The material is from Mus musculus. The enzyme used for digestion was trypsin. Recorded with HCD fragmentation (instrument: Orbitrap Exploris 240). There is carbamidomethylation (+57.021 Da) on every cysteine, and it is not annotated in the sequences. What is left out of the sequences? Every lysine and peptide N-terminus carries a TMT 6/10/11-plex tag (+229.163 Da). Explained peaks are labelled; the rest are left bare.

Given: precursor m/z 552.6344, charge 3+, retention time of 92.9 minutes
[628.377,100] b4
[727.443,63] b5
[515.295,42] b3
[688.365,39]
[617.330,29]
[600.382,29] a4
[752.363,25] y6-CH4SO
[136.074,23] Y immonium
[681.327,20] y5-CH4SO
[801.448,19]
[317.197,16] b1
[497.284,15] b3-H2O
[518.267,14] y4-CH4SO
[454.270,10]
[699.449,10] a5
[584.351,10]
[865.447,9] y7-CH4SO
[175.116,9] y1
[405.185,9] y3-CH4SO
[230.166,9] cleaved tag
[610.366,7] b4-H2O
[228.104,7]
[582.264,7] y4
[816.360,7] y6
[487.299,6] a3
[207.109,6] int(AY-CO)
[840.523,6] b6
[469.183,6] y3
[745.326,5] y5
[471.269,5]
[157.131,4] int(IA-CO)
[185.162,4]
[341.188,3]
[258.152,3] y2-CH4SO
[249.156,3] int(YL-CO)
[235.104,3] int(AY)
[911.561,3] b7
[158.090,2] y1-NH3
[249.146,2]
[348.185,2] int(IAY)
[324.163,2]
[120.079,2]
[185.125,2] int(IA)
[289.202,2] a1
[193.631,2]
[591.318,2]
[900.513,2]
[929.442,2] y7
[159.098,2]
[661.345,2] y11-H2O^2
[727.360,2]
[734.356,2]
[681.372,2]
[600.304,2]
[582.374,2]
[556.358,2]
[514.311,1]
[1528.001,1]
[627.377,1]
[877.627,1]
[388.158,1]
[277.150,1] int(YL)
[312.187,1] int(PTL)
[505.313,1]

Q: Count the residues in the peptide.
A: The peptide has 12 residues.

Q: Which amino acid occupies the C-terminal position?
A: Arginine, i.e. R.

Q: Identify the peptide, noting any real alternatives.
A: SPTLVIAYLM[Oxidation]M[Oxidation]R
Estimated confidence: 99%

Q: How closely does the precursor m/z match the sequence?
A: The mass error is -10.6 ppm, as the calculated m/z is 552.6403.

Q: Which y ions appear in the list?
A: y1, y3, y4, y5, y6 and y7.

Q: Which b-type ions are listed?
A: b1, b3, b4, b5, b6 and b7.

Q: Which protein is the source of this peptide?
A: Dual specificity protein phosphatase 3 (Dusp3, Q9D7X3), residues 131 to 142.